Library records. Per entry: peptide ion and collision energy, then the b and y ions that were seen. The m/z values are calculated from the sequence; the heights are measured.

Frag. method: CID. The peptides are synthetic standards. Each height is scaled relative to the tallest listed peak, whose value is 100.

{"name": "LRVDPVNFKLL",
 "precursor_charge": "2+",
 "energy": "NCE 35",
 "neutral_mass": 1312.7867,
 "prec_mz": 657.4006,
 "masses": [245.1860,270.1924,317.6998,369.2609,373.2809,397.7296,415.7604,471.2638,473.2738,484.2878,520.3494,522.8080,535.3113,581.3406,591.8533,600.8586,634.3923,680.4090,794.4519,830.5134,941.5203,945.5404,1044.6088,1069.6152],
 "heights": [4,2,1,1,6,1,1,6,1,77,3,1,12,1,100,5,7,9,19,45,32,1,1,15],
 "annotation": ["y(2)","b(2)","y(5)²⁺","b(3)","y(3)","b(7)²⁺","y(7)²⁺","b(8)²⁺","y(8)²⁺","b(4)","y(4)","y(9)²⁺","b(9)²⁺","b(5)","b(10)²⁺","y(10)²⁺","y(5)","b(6)","b(7)","y(7)","b(8)","y(8)","y(9)","b(9)"]}

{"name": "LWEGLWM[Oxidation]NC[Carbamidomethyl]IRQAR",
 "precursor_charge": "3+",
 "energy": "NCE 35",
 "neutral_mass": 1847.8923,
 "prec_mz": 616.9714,
 "masses": [175.1190,246.1561,265.6615,300.1707,322.2036,374.2146,402.2189,429.2133,459.2403,486.2347,530.3157,532.7581,599.3188,625.7977,643.3998,682.3397,710.8505,738.3497,775.3718,785.3981,837.8976,868.4114,917.4734,932.4335,1046.4764,1064.5088,1206.5071,1319.5912],
 "heights": [1,1,1,14,1,1,1,3,3,1,1,4,5,8,1,2,40,1,100,1,1,7,1,1,1,1,1,1],
 "annotation": ["y(1)","y(2)","y(4)²⁺","b(2)","y(5)²⁺","y(3)","y(6)²⁺","b(3)","y(7)²⁺","b(4)","y(4)","y(8)²⁺","b(5)","y(9)²⁺","y(5)","y(10)²⁺","y(11)²⁺","b(11)²⁺","y(12)²⁺","b(6)","b(13)²⁺","y(13)²⁺","y(7)","b(7)","b(8)","y(8)","b(9)","b(10)"]}

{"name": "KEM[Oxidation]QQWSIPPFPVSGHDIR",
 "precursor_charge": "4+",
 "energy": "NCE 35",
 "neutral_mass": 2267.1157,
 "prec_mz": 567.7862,
 "masses": [175.1190,202.1186,203.0938,258.1448,261.8084,267.1230,288.2030,294.1594,299.1588,331.1523,343.1822,392.2090,403.2299,405.1802,407.8840,424.1920,440.7354,445.5787,467.7080,474.5894,514.2696,524.2501,533.2388,536.6158,540.2889,562.7960,579.3020,597.3104,611.3224,621.3028,622.6383,660.9806,661.2974,667.8644,671.0000,684.3423,698.6753,711.3804,743.3634,783.4108,804.4201,836.4136,847.3767,868.4493,880.4636,932.4786,933.4538,934.4088,1027.5320,1047.4928,1047.5093,1070.5177,1124.5847,1144.5455,1241.5983,1334.7216,1421.7535],
 "heights": [2,1,1,1,1,1,6,1,1,1,2,1,2,1,55,6,4,2,7,4,5,43,6,10,12,1,3,2,100,4,6,5,5,11,5,5,3,13,2,2,5,1,2,1,1,1,1,4,1,8,8,1,1,1,1,1,1],
 "annotation": ["y(1)","y(3)²⁺","b(3)²⁺","b(2)","y(7)³⁺","b(4)²⁺","y(2)","y(8)³⁺","y(5)²⁺","b(5)²⁺","y(9)³⁺","y(7)²⁺","y(3)","b(3)","y(11)³⁺","b(6)²⁺","y(8)²⁺","y(12)³⁺","b(7)²⁺","y(13)³⁺","y(9)²⁺","b(8)²⁺","b(4)","y(14)³⁺","y(4)","y(10)²⁺","y(15)³⁺","y(5)","y(11)²⁺","b(10)²⁺","b(16)³⁺","b(17)³⁺","b(5)","y(12)²⁺","y(17)³⁺","y(6)","b(18)³⁺","y(13)²⁺","b(12)²⁺","y(7)","y(14)²⁺","b(14)²⁺","b(6)","y(15)²⁺","y(8)","y(16)²⁺","b(16)²⁺","b(7)","y(9)","b(8)","b(18)²⁺","y(18)²⁺","y(10)","b(9)","b(10)","y(12)","y(13)"]}

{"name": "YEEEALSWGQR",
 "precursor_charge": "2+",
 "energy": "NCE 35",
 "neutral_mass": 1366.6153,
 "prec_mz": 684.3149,
 "masses": [293.1132,303.1775,317.1588,360.1990,373.7008,409.2194,422.1558,473.7407,538.2620,546.2783,551.1984,602.7833,622.2355,633.3104,735.3196,746.3944,817.4315,822.3516,946.4741,1008.4309,1065.4524,1075.5167,1193.5110,1204.5593],
 "heights": [14,5,1,31,1,1,10,1,6,36,14,4,13,100,31,46,36,16,19,13,5,33,6,1],
 "annotation": ["b(2)","y(2)","y(5)²⁺","y(3)","y(6)²⁺","y(7)²⁺","b(3)","y(8)²⁺","y(9)²⁺","y(4)","b(4)","y(10)²⁺","b(5)","y(5)","b(6)","y(6)","y(7)","b(7)","y(8)","b(8)","b(9)","y(9)","b(10)","y(10)"]}